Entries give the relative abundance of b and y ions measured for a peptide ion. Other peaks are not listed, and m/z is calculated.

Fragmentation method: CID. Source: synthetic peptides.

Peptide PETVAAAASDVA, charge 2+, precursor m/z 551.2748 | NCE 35
peak_mz=189.123, intensity=115, ann=y2
peak_mz=227.103, intensity=1032, ann=b2
peak_mz=304.150, intensity=225, ann=y3
peak_mz=328.150, intensity=199, ann=b3
peak_mz=391.182, intensity=2017, ann=y4
peak_mz=427.219, intensity=3494, ann=b4
peak_mz=462.219, intensity=5833, ann=y5
peak_mz=498.256, intensity=1269, ann=b5
peak_mz=533.257, intensity=10000, ann=y6
peak_mz=569.293, intensity=5079, ann=b6
peak_mz=604.294, intensity=497, ann=y7
peak_mz=640.330, intensity=6606, ann=b7
peak_mz=675.331, intensity=1442, ann=y8
peak_mz=711.367, intensity=2814, ann=b8
peak_mz=774.399, intensity=203, ann=y9
peak_mz=798.399, intensity=581, ann=b9
peak_mz=875.447, intensity=90, ann=y10
peak_mz=913.426, intensity=815, ann=b10
peak_mz=1004.490, intensity=36, ann=y11
peak_mz=1012.495, intensity=184, ann=b11

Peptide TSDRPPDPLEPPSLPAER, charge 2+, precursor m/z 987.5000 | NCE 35
peak_mz=304.114, intensity=19, ann=b3
peak_mz=304.162, intensity=19, ann=y2
peak_mz=375.199, intensity=29, ann=y3
peak_mz=460.215, intensity=544, ann=b4
peak_mz=472.251, intensity=200, ann=y4
peak_mz=490.246, intensity=52, ann=b9++
peak_mz=498.261, intensity=184, ann=y9++
peak_mz=557.268, intensity=95, ann=b5
peak_mz=585.336, intensity=125, ann=y5
peak_mz=603.293, intensity=187, ann=b11++
peak_mz=603.330, intensity=187, ann=y11++
peak_mz=654.321, intensity=82, ann=b6
peak_mz=672.367, intensity=158, ann=y6
peak_mz=695.336, intensity=142, ann=b13++
peak_mz=709.370, intensity=58, ann=y13++
peak_mz=757.896, intensity=251, ann=y14++
peak_mz=769.348, intensity=10000, ann=b7
peak_mz=769.420, intensity=10000, ann=y7
peak_mz=800.404, intensity=46, ann=b15++
peak_mz=835.923, intensity=2520, ann=b16++
peak_mz=835.947, intensity=2520, ann=y15++
peak_mz=866.400, intensity=3894, ann=b8
peak_mz=866.473, intensity=3894, ann=y8
peak_mz=900.444, intensity=63, ann=b17++
peak_mz=979.484, intensity=410, ann=b9
peak_mz=995.516, intensity=9, ann=y9
peak_mz=1108.527, intensity=1880, ann=b10
peak_mz=1108.600, intensity=1880, ann=y10
peak_mz=1205.580, intensity=9727, ann=b11
peak_mz=1205.652, intensity=9727, ann=y11
peak_mz=1302.632, intensity=38, ann=b12
peak_mz=1320.679, intensity=50, ann=y12
peak_mz=1417.732, intensity=26, ann=y13
peak_mz=1502.749, intensity=184, ann=b14
peak_mz=1514.785, intensity=345, ann=y14
peak_mz=1670.838, intensity=6, ann=b16
peak_mz=1670.886, intensity=6, ann=y15
peak_mz=1785.913, intensity=5, ann=y16
peak_mz=1799.881, intensity=181, ann=b17
peak_mz=1872.945, intensity=10, ann=y17

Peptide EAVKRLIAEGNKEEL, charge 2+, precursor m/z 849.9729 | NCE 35
peak_mz=300.155, intensity=138, ann=b3
peak_mz=390.187, intensity=37, ann=y3
peak_mz=405.763, intensity=10, ann=b7++
peak_mz=428.250, intensity=36, ann=b4
peak_mz=441.282, intensity=10, ann=b8++
peak_mz=445.217, intensity=30, ann=y8++
peak_mz=505.803, intensity=182, ann=b9++
peak_mz=518.282, intensity=719, ann=y4
peak_mz=534.314, intensity=69, ann=b10++
peak_mz=558.301, intensity=540, ann=y10++
peak_mz=584.352, intensity=593, ann=b5
peak_mz=591.336, intensity=574, ann=b11++
peak_mz=632.325, intensity=366, ann=y5
peak_mz=636.351, intensity=154, ann=y11++
peak_mz=655.383, intensity=4092, ann=b12++
peak_mz=689.346, intensity=2424, ann=y6
peak_mz=697.436, intensity=955, ann=b6
peak_mz=700.399, intensity=631, ann=y12++
peak_mz=719.904, intensity=5483, ann=b13++
peak_mz=749.933, intensity=769, ann=y13++
peak_mz=784.426, intensity=10000, ann=b14++
peak_mz=785.452, intensity=2133, ann=y14++
peak_mz=810.520, intensity=4553, ann=b7
peak_mz=818.389, intensity=1459, ann=y7
peak_mz=881.557, intensity=2695, ann=b8
peak_mz=889.426, intensity=2502, ann=y8
peak_mz=1002.510, intensity=466, ann=y9
peak_mz=1010.599, intensity=4841, ann=b9
peak_mz=1067.621, intensity=797, ann=b10
peak_mz=1115.594, intensity=479, ann=y10
peak_mz=1181.664, intensity=1329, ann=b11
peak_mz=1271.695, intensity=655, ann=y11
peak_mz=1309.759, intensity=575, ann=b12
peak_mz=1399.790, intensity=174, ann=y12
peak_mz=1438.801, intensity=82, ann=b13
peak_mz=1498.859, intensity=22, ann=y13

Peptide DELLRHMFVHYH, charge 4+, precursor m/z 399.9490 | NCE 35
peak_mz=156.077, intensity=362, ann=y1
peak_mz=160.074, intensity=2, ann=y2++
peak_mz=228.603, intensity=138, ann=y3++
peak_mz=245.077, intensity=849, ann=b2
peak_mz=255.473, intensity=29, ann=b6+++
peak_mz=278.137, intensity=61, ann=y4++
peak_mz=278.464, intensity=61, ann=y6+++
peak_mz=299.153, intensity=30, ann=b7+++
peak_mz=314.177, intensity=116, ann=b5++
peak_mz=319.140, intensity=268, ann=y2
peak_mz=324.150, intensity=203, ann=y7+++
peak_mz=348.176, intensity=51, ann=b8+++
peak_mz=351.672, intensity=205, ann=y5++
peak_mz=358.161, intensity=138, ann=b3
peak_mz=376.184, intensity=397, ann=y8+++
peak_mz=381.199, intensity=980, ann=b9+++
peak_mz=413.878, intensity=2051, ann=y9+++
peak_mz=417.192, intensity=378, ann=y6++
peak_mz=426.885, intensity=158, ann=b10+++
peak_mz=448.226, intensity=111, ann=b7++
peak_mz=451.573, intensity=10000, ann=y10+++
peak_mz=456.199, intensity=314, ann=y3
peak_mz=471.245, intensity=61, ann=b4
peak_mz=481.240, intensity=133, ann=b11+++
peak_mz=485.721, intensity=352, ann=y7++
peak_mz=494.587, intensity=412, ann=y11+++
peak_mz=521.761, intensity=421, ann=b8++
peak_mz=555.267, intensity=253, ann=y4
peak_mz=563.772, intensity=81, ann=y8++
peak_mz=571.295, intensity=211, ann=b9++
peak_mz=620.314, intensity=115, ann=y9++
peak_mz=627.346, intensity=54, ann=b5
peak_mz=639.824, intensity=32, ann=b10++
peak_mz=676.856, intensity=6, ann=y10++
peak_mz=702.336, intensity=181, ann=y5
peak_mz=721.356, intensity=5, ann=b11++
peak_mz=741.377, intensity=1, ann=y11++
peak_mz=764.405, intensity=13, ann=b6
peak_mz=833.376, intensity=25, ann=y6
peak_mz=895.445, intensity=1, ann=b7

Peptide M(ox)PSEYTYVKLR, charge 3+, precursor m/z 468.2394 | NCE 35
peak_mz=175.119, intensity=462, ann=y1
peak_mz=208.653, intensity=224, ann=y3++
peak_mz=245.095, intensity=1571, ann=b2
peak_mz=258.187, intensity=923, ann=y4++
peak_mz=288.203, intensity=858, ann=y2
peak_mz=332.127, intensity=503, ann=b3
peak_mz=339.719, intensity=3186, ann=y5++
peak_mz=390.242, intensity=3711, ann=y6++
peak_mz=416.298, intensity=1923, ann=y3
peak_mz=461.170, intensity=219, ann=b4
peak_mz=471.774, intensity=751, ann=y7++
peak_mz=515.366, intensity=1946, ann=y4
peak_mz=536.295, intensity=2213, ann=y8++
peak_mz=558.258, intensity=202, ann=b9++
peak_mz=579.811, intensity=9448, ann=y9++
peak_mz=614.800, intensity=685, ann=b10++
peak_mz=624.233, intensity=218, ann=b5
peak_mz=628.338, intensity=10000, ann=y10++
peak_mz=678.430, intensity=743, ann=y5
peak_mz=725.281, intensity=530, ann=b6
peak_mz=779.477, intensity=287, ann=y6
peak_mz=888.344, intensity=326, ann=b7
peak_mz=942.541, intensity=96, ann=y7
peak_mz=987.413, intensity=31, ann=b8
peak_mz=1071.583, intensity=12, ann=y8

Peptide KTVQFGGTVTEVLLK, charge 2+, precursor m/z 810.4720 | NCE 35
peak_mz=230.150, intensity=67, ann=b2
peak_mz=260.197, intensity=842, ann=y2
peak_mz=329.218, intensity=732, ann=b3
peak_mz=359.698, intensity=213, ann=b7++
peak_mz=373.281, intensity=1543, ann=y3
peak_mz=401.258, intensity=64, ann=y7++
peak_mz=410.222, intensity=121, ann=b8++
peak_mz=457.277, intensity=822, ann=b4
peak_mz=472.349, intensity=1693, ann=y4
peak_mz=480.292, intensity=99, ann=y9++
peak_mz=508.803, intensity=77, ann=y10++
peak_mz=510.280, intensity=281, ann=b10++
peak_mz=574.801, intensity=1230, ann=b11++
peak_mz=582.337, intensity=274, ann=y11++
peak_mz=601.392, intensity=706, ann=y5
peak_mz=604.345, intensity=1436, ann=b5
peak_mz=624.335, intensity=1406, ann=b12++
peak_mz=646.366, intensity=460, ann=y12++
peak_mz=661.367, intensity=622, ann=b6
peak_mz=680.877, intensity=511, ann=b13++
peak_mz=702.440, intensity=2126, ann=y6
peak_mz=718.388, intensity=507, ann=b7
peak_mz=737.419, intensity=1537, ann=b14++
peak_mz=746.424, intensity=2240, ann=y14++
peak_mz=801.508, intensity=8916, ann=y7
peak_mz=819.436, intensity=281, ann=b8
peak_mz=902.556, intensity=1221, ann=y8
peak_mz=918.504, intensity=1381, ann=b9
peak_mz=959.577, intensity=2435, ann=y9
peak_mz=1016.599, intensity=10000, ann=y10
peak_mz=1019.552, intensity=736, ann=b10
peak_mz=1148.595, intensity=2888, ann=b11
peak_mz=1163.667, intensity=7964, ann=y11
peak_mz=1247.663, intensity=3179, ann=b12
peak_mz=1291.726, intensity=2479, ann=y12
peak_mz=1360.747, intensity=3235, ann=b13
peak_mz=1390.794, intensity=2257, ann=y13
peak_mz=1473.831, intensity=2722, ann=b14
peak_mz=1491.842, intensity=2664, ann=y14